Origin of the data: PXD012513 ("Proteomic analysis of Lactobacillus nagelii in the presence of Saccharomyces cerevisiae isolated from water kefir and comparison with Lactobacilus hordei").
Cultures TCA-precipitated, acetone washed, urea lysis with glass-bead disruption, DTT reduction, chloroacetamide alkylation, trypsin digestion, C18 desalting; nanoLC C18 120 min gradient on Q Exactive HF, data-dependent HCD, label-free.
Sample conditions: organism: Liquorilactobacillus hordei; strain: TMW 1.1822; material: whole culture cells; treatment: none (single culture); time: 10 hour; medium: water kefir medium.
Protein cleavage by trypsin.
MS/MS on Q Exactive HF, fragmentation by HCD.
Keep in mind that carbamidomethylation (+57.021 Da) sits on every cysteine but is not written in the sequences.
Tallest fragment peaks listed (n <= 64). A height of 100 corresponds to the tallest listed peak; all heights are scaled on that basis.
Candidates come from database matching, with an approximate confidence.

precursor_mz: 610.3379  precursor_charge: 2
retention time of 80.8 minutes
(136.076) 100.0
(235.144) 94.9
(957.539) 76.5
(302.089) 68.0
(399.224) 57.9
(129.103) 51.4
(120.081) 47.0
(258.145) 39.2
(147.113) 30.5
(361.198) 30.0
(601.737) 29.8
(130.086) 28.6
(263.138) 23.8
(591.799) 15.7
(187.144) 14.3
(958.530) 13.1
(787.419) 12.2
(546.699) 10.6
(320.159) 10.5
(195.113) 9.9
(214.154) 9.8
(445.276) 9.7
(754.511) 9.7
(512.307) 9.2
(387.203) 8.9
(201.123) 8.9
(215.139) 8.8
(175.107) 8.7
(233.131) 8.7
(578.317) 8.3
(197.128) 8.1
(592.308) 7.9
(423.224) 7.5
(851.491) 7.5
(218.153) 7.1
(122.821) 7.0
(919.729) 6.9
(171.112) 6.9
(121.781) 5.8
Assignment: YVGLNIDGIGAK [confident, 99%]
Error: +0.3 ppm | Explained intensity: 61% | Protein match: DUF218 domain-containing protein (BSQ49_02930, A0A3Q8CY68) | Protein positions: 297-308 | Organism: Liquorilactobacillus hordei | Residues the ladder does not order: Y1-V2, N5-D7, G8-G10
Labelled peaks: 147.113 -> y1 | 218.153 -> y2 | 445.276 -> y5 | 787.419 -> y8 | 957.539 -> y10 | 263.138 -> b2 | 320.159 -> b3 | 129.103 -> y1-18 | 130.086 -> y1-17 | 201.123 -> y2-17 | 258.145 -> y3-17 | 235.144 -> a2 | 171.112 -> internal GL | 399.224 -> internal IDGI | 136.076 -> imm(Y)